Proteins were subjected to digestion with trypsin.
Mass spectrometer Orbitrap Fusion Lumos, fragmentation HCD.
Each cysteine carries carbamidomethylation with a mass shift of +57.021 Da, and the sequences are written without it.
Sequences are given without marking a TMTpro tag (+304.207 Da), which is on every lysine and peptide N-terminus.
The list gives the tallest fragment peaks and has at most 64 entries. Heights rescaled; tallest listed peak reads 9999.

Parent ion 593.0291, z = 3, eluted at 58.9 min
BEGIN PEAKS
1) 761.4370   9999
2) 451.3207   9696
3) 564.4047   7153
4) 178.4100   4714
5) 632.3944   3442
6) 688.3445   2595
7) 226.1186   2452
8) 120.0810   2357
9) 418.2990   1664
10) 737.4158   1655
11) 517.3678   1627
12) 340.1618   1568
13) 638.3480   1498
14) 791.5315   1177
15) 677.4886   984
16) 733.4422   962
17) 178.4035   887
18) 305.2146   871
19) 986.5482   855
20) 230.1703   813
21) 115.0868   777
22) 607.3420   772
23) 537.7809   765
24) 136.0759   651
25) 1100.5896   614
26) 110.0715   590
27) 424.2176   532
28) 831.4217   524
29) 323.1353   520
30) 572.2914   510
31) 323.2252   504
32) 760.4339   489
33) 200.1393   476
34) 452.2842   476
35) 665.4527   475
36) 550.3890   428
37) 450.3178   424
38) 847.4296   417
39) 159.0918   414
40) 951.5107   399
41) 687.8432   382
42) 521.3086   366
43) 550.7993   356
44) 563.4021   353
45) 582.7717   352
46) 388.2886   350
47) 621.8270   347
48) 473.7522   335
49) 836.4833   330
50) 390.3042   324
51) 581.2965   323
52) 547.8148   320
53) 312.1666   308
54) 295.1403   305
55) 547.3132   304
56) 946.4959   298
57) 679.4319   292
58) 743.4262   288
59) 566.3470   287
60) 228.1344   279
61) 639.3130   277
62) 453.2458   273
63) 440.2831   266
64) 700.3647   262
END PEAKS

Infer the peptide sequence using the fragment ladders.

In neutral form, the 3+ precursor at m/z 593.0291 has a mass of 1776.065 Da.

With water plus a proton (19.018) as the starting point, the y ladder from the C-terminus reads:
y1 451.3207: +432.3029 = K(+304.21)
y2 564.4047: +113.0840 = L/I
y3 677.4886: +113.0839 = L/I
y4 791.5315: +114.0429 = N
Last y -> MH+ (whole peptide): 985.54 = an unassigned stretch

From a start of one proton (1.007), the b ions read from the N-terminal end:
b1 418.2990: +417.2917 = L/I with the terminal +304.21
b2 517.3678: +99.0688 = V
b3 632.3944: +115.0266 = D
b4 761.4370: +129.0426 = E
b6 986.5482: +225.1112 = tentatively P + Q, order unknown
b7 1100.5896: +114.0414 = N
The gap from the last b ion to the whole peptide (MH+, less water) is 658.47, which corresponds to an unassigned stretch

Putting the steps together: LVDE[225.1112 Da]NLLK. This is not a full sequence. L stands for leucine or isoleucine, which have the same mass.

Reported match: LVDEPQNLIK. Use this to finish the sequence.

225.1112 Da is PQ, whose residues add up to 225.111.
Whole peptide: calculated 1776.064 Da, measured 1776.065.

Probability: 0.99
What each peak is:
| m/z | ion |
|---|---|
| 200.1393 | int(NL-CO) |
| 226.1186 | int(PQ) |
| 228.1344 | int(NL) |
| 305.2146 | tag ion |
| 340.1618 | int(PQN) |
| 390.3042 | a1 |
| 418.2990 | b1 |
| 451.3207 | y1 |
| 453.2458 | int(PQNL) |
| 517.3678 | b2 |
| 564.4047 | y2 |
| 632.3944 | b3 |
| 677.4886 | y3 |
| 733.4422 | a4 |
| 743.4262 | b4-H2O |
| 761.4370 | b4 |
| 791.5315 | y4 |
| 986.5482 | b6 |
| 1100.5896 | b7 |